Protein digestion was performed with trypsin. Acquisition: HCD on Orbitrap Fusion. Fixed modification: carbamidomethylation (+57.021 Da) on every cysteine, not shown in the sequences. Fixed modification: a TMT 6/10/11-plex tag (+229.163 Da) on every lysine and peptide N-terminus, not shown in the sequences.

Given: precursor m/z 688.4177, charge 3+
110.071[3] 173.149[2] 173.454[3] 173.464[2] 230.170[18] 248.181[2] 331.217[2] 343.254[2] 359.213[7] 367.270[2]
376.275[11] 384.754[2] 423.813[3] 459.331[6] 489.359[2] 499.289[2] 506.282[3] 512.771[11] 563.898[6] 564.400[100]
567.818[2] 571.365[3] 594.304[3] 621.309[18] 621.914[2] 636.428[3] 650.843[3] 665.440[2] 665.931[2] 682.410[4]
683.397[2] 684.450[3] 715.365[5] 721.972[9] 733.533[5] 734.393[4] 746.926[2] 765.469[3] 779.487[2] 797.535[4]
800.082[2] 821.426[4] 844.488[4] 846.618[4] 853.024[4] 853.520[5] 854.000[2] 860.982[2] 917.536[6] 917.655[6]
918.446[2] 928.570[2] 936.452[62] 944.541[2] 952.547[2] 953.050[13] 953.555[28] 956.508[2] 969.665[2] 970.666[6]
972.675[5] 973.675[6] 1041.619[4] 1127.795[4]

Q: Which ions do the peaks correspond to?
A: 376.28 y1 +K, 733.53 y2 +K, 367.27 y2²⁺, 846.62 y3 +L, 423.81 y3²⁺, 917.66 y4 +A, 459.33 y4²⁺, 1127.80 y6 +PL, 564.40 y6²⁺, 621.91 y7²⁺ +D, 721.97 y9²⁺ +LS, 779.49 y10²⁺ +D, 853.02 y11²⁺ +F, 359.21 b1 +E, 506.28 b2 +F, 621.31 b3 +D, 734.39 b4 +L, 821.43 b5 +S, 936.45 b6 +D, 844.49 b11²⁺, 918.45 b6-H2O, 331.22 a1, 682.41 parent-H2O³⁺, 230.17 whole tag, 853.52 y11²⁺+i

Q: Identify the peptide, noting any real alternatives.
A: EFDLSDPLALKK - high, 99%